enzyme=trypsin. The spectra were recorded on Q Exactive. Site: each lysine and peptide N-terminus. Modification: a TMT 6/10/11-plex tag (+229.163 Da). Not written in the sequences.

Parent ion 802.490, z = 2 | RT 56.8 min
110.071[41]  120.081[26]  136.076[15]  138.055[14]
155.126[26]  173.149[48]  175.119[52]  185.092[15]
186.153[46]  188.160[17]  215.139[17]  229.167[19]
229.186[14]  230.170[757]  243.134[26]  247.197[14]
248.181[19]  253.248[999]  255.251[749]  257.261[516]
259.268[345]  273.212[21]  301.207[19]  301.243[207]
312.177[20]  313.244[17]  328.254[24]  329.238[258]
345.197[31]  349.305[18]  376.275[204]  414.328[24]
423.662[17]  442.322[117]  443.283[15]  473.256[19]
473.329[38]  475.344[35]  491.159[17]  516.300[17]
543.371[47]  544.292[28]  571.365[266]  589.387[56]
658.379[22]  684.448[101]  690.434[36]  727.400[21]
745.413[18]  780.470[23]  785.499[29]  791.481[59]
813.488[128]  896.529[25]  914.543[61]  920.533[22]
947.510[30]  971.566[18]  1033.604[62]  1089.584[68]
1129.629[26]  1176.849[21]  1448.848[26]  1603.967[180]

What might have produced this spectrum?
VLELETTNVK, 99%

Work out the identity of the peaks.
m/z 376.275: y1 +K
m/z 475.344: y2 +V
m/z 589.387: y3 +N
m/z 690.434: y4 +T
m/z 791.481: y5 +T
m/z 920.533: y6 +E
m/z 1033.604: y7 +L
m/z 329.238: b1 +V
m/z 442.322: b2 +L
m/z 571.365: b3 +E
m/z 684.448: b4 +L
m/z 813.488: b5 +E
m/z 914.543: b6 +T
m/z 1129.629: b8 +TN
m/z 896.529: b6-H2O
m/z 301.243: a1
m/z 414.328: a2
m/z 543.371: a3
m/z 785.499: a5
m/z 1603.967: p
m/z 230.170: cleaved tag